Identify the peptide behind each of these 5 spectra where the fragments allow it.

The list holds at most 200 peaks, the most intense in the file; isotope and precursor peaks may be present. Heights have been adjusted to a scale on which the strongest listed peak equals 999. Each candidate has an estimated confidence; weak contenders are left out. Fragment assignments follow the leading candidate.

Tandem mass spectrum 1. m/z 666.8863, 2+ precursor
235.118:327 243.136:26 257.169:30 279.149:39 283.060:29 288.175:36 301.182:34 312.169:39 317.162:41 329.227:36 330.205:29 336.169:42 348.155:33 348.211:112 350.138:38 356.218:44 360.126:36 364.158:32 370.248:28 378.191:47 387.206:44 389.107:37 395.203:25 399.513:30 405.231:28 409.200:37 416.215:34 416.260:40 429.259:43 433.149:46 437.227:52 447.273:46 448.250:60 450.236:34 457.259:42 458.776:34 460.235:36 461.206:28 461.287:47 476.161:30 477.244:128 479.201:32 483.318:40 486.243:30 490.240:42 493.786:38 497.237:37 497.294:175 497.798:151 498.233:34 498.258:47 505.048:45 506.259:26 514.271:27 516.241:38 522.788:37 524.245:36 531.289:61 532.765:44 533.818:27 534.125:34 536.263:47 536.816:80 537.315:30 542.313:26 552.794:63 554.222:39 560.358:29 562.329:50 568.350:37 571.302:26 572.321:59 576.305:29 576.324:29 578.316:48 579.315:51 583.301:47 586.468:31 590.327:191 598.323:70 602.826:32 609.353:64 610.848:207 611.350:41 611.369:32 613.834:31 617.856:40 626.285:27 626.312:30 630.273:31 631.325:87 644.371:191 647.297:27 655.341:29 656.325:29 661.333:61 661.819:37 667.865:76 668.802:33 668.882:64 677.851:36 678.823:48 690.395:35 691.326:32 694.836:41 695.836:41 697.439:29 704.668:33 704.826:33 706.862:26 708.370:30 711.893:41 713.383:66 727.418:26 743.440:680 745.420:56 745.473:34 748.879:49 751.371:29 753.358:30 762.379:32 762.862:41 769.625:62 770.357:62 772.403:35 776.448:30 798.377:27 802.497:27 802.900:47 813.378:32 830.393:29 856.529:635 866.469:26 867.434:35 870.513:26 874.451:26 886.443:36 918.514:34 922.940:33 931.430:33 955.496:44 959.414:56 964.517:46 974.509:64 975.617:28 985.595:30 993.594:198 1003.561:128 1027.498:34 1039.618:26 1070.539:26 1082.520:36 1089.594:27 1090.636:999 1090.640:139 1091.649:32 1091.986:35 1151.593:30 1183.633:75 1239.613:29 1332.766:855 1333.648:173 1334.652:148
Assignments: none made
Candidates: no peptide assigned

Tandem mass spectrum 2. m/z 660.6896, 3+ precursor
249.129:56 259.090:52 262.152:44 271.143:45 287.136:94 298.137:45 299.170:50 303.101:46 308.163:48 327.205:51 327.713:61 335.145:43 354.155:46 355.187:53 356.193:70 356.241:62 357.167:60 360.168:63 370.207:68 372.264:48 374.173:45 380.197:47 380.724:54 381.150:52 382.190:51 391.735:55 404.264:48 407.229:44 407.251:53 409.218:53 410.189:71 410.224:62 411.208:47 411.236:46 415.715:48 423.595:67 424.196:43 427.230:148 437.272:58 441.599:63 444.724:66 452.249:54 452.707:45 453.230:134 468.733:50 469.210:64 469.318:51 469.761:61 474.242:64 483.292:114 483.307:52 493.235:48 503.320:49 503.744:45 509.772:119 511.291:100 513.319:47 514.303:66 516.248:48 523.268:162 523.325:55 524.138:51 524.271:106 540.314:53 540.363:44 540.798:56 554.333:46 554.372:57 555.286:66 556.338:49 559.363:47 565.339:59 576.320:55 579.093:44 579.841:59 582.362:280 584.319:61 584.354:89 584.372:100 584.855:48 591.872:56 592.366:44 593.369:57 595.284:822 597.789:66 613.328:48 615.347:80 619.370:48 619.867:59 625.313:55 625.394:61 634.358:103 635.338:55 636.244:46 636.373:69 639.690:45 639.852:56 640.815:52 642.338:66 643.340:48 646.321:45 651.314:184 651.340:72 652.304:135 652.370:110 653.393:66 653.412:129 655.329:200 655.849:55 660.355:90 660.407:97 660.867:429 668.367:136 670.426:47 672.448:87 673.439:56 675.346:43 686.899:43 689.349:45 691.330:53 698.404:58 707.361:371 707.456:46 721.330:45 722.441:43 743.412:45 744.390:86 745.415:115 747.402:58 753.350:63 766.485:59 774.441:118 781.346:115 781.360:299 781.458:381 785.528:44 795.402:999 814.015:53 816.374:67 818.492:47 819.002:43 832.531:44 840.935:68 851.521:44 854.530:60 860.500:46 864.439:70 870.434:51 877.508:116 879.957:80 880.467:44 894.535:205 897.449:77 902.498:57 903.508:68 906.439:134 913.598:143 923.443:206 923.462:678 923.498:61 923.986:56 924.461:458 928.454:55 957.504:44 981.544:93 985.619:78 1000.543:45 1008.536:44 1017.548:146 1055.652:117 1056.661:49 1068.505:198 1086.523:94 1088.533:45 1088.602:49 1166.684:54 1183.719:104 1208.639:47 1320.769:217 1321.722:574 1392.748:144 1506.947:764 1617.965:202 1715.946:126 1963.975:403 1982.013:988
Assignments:
| m/z | ion |
|---|---|
| 262.15 | y2 |
| 409.22 | y3 |
| 595.28 | y4 |
| 795.40 | y6 |
| 923.46 | y7 |
| 1086.52 | y8 |
| 483.29 | b4 |
| 582.36 | b5 |
| 653.39 | b6 |
| 781.46 | b7 |
| 894.54 | b8 |
| 906.44 | y7-NH3 |
| 453.23 | y7-H2O++ |
| 1068.51 | y8-H2O |
| 655.33 | y10-H2O++ |
| 565.34 | b5-NH3 |
| 636.37 | b6-NH3 |
| 877.51 | b8-NH3 |
| 299.17 | int(QVA) |
| 356.19 | int(QQV) |
| 370.21 | int(LQQ) |
| 427.23 | int(QQVA) |
| 924.46 | y7 iso1 |
Candidates:
1. LLQQVAQIYQSIE[Carbamidomethyl]FSR (0.70)

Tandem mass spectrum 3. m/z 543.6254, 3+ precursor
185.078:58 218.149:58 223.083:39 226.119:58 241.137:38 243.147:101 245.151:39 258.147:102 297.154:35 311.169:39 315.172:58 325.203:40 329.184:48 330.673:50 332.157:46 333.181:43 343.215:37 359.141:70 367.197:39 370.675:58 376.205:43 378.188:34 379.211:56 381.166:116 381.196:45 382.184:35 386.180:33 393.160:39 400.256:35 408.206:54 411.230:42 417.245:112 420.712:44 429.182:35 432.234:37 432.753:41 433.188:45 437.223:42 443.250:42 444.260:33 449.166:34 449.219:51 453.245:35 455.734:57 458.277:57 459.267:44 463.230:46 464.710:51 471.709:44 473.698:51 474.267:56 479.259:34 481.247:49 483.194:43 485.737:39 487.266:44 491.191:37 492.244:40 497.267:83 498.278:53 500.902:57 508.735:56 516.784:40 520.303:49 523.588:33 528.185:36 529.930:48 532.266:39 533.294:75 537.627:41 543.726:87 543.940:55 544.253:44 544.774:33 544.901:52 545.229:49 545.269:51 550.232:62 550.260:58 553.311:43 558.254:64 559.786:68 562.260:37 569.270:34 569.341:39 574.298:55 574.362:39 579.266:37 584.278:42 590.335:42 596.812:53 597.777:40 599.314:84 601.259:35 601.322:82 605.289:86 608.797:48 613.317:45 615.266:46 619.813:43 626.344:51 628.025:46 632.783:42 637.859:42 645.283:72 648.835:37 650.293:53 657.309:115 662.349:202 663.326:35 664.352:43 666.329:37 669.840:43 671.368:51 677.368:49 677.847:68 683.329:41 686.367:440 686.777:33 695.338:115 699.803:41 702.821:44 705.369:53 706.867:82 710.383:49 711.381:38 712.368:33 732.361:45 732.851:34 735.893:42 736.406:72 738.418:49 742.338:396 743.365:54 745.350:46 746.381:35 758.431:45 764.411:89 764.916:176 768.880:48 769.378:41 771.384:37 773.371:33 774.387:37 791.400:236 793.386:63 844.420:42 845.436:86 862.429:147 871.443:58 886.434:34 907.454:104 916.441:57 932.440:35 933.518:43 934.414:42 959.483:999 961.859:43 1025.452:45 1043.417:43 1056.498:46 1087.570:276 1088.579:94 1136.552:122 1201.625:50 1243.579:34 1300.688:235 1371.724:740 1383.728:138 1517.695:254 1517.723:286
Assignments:
| m/z | ion |
|---|---|
| 218.15 | y2 |
| 333.18 | y3 |
| 662.35 | y6 |
| 791.40 | y7 |
| 862.43 | y8 |
| 959.48 | y9 |
| 1087.57 | y10 |
| 1201.63 | y11 |
| 601.32 | y11++ |
| 1300.69 | y12 |
| 1371.72 | y13 |
| 686.37 | y13++ |
| 735.89 | y14++ |
| 764.41 | y15++ |
| 258.15 | b3 |
| 329.18 | b4 |
| 599.31 | b12++ |
| 315.17 | y3-H2O |
| 497.27 | y5-H2O |
| 773.37 | y7-H2O |
| 844.42 | y8-H2O |
| 677.37 | y13-H2O++ |
| 677.85 | y13-NH3++ |
| 311.17 | b4-H2O |
| 411.23 | b9-NH3++ |
| 537.63 | p-H2O+++ |
| 243.15 | int(NK) |
| 1088.58 | y10 iso1 |
Candidates:
1. TGVAVNKPAEFT[Dehydrated]VDAK (0.55)
2. TGVAVNKPAE[Dehydrated]FTVDAK (0.15)
3. TGVAVNKPAEFTVD[Dehydrated]AK (0.10)
The doubt is over which residue is modified.

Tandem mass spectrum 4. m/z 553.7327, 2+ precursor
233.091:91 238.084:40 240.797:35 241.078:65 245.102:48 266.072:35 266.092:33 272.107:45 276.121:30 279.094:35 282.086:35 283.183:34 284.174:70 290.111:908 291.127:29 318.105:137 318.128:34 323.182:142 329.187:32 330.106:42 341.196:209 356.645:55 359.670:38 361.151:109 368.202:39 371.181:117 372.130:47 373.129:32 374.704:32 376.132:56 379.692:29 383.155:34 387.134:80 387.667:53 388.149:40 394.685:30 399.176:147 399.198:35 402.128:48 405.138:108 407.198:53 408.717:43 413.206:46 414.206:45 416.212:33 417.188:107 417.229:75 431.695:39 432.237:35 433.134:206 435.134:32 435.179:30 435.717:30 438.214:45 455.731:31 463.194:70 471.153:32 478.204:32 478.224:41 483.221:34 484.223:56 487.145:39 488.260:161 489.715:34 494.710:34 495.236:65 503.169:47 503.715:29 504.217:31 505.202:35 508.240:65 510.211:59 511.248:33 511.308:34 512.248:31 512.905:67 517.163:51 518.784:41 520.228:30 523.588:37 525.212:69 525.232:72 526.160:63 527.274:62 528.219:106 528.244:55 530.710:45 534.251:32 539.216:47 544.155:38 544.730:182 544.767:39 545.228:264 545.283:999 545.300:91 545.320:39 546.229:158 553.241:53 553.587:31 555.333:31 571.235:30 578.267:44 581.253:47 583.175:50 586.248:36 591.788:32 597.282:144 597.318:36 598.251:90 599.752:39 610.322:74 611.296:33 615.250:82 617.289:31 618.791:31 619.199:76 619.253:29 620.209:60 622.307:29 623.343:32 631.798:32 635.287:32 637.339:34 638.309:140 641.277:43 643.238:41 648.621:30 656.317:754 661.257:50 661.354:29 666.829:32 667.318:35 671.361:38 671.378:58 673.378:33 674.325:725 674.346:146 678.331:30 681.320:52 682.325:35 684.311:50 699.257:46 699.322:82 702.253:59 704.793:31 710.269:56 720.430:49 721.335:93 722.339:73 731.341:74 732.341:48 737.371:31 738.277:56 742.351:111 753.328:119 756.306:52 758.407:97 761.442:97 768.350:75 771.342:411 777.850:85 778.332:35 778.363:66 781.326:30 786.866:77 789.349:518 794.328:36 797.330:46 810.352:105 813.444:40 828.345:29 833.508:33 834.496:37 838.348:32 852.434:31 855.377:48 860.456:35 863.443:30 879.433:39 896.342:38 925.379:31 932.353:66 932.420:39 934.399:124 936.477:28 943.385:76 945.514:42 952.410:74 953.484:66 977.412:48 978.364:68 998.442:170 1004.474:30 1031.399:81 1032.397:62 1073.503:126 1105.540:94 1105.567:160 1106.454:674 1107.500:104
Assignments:
| m/z | ion |
|---|---|
| 284.17 | y2 |
| 341.20 | y3 |
| 488.26 | y4 |
| 545.28 | y5 |
| 674.33 | y6 |
| 789.35 | y7 |
| 952.41 | y8 |
| 525.21 | y9++ |
| 318.11 | b3 |
| 433.13 | b4 |
| 619.20 | b6 |
| 323.18 | y3-H2O |
| 656.32 | y6-H2O |
| 771.34 | y7-H2O |
| 934.40 | y8-H2O |
| 1031.40 | y9-H2O |
| 544.16 | b5-H2O |
| 290.11 | a3 |
| 405.14 | a4 |
| 544.73 | p-H2O++ |
| 1106.45 | p |
| 279.09 | int(YD) |
| 399.18 | int(GFGH) |
| 1032.40 | y9-H2O iso1 |
Candidates:
1. GN[Ammonia-loss]YDEGFGHK (0.75)

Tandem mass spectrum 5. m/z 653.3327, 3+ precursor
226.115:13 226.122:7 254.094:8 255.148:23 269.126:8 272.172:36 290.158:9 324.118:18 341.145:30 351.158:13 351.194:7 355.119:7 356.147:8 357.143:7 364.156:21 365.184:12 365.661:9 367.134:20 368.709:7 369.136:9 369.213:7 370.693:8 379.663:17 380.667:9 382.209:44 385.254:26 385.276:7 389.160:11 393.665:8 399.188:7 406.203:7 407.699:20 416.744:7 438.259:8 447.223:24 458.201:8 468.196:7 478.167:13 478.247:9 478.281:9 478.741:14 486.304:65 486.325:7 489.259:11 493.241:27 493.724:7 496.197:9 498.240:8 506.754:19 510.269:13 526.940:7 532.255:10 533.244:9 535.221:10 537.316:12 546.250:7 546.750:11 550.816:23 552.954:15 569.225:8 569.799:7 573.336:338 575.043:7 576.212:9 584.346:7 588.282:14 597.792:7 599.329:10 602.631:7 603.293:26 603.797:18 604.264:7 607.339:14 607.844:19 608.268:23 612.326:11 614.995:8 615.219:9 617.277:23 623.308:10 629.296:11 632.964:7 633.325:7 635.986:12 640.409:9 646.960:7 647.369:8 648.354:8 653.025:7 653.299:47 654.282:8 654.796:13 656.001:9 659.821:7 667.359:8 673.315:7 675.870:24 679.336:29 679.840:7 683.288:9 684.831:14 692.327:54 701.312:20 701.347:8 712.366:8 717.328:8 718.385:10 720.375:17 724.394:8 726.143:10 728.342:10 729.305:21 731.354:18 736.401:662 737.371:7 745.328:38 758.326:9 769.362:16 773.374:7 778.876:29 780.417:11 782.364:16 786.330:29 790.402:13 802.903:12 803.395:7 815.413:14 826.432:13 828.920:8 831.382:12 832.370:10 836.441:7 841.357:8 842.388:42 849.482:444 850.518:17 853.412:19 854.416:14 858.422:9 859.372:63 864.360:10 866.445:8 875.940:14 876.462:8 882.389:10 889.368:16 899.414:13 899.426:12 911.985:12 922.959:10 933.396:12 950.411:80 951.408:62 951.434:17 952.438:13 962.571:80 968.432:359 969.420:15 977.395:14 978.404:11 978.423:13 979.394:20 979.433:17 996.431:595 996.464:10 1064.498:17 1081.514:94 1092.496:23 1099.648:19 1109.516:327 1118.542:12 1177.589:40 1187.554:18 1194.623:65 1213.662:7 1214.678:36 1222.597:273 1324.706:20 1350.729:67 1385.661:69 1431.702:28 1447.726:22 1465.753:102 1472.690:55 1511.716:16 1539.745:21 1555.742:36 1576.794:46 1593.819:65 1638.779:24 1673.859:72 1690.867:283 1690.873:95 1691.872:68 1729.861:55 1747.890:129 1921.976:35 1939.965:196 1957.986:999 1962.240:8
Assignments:
| m/z | ion |
|---|---|
| 272.17 | y2 |
| 385.25 | y3 |
| 486.30 | y4 |
| 573.34 | y5 |
| 736.40 | y6 |
| 849.48 | y7 |
| 962.57 | y8 |
| 1213.66 | y10 |
| 607.34 | y10++ |
| 1350.73 | y11 |
| 675.87 | y11++ |
| 1465.75 | y12 |
| 1593.82 | y13 |
| 1690.87 | y14 |
| 1747.89 | y15 |
| 922.96 | y16++ |
| 365.18 | b4 |
| 493.24 | b5 |
| 608.27 | b6 |
| 745.33 | b7 |
| 859.37 | b8 |
| 996.43 | b9 |
| 1109.52 | b10 |
| 1222.60 | b11 |
| 1385.66 | b12 |
| 1472.69 | b13 |
| 255.15 | y2-NH3 |
| 718.39 | y6-H2O |
| 667.36 | y11-NH3++ |
| 1576.79 | y13-NH3 |
| 841.36 | b8-H2O |
| 978.42 | b9-H2O |
| 979.39 | b9-NH3 |
| 1092.50 | b10-NH3 |
| 546.25 | b10-H2O++ |
| 546.75 | b10-NH3++ |
| 603.29 | b11-NH3++ |
| 728.34 | b13-NH3++ |
| 1555.74 | b14-H2O |
| 717.33 | a7 |
| 968.43 | a9 |
| 1081.51 | a10 |
| 1957.99 | p |
| 341.15 | int(PQD) |
| 367.13 | int(DHN) |
| 478.28 | int(NHLL) |
| 729.31 | int(PQDHNH) |
| 603.80 | b11-NH3++ iso1 |
| 607.84 | y10++ iso1 |
| 1691.87 | y14 iso1 |
Candidates:
1. LN[Ammonia-loss]GPQDHNHLLYSTIPR (0.65)
2. LNGPQ[Ammonia-loss]DHNHLLYSTIPR (0.05)
The doubt is over which residue is modified.

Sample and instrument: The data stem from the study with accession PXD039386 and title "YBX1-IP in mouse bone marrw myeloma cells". The sample analysed here came from Mus musculus. Sample conditions: material: bone marrow myeloma cells; treatment: immunoprecipitation with anti-YBX1 antibody; extract: YBX1 immunoprecipitate, in-gel trypsin digest. The protease here was trypsin. Fragmentation by CID; spectra measured on Q Exactive HF.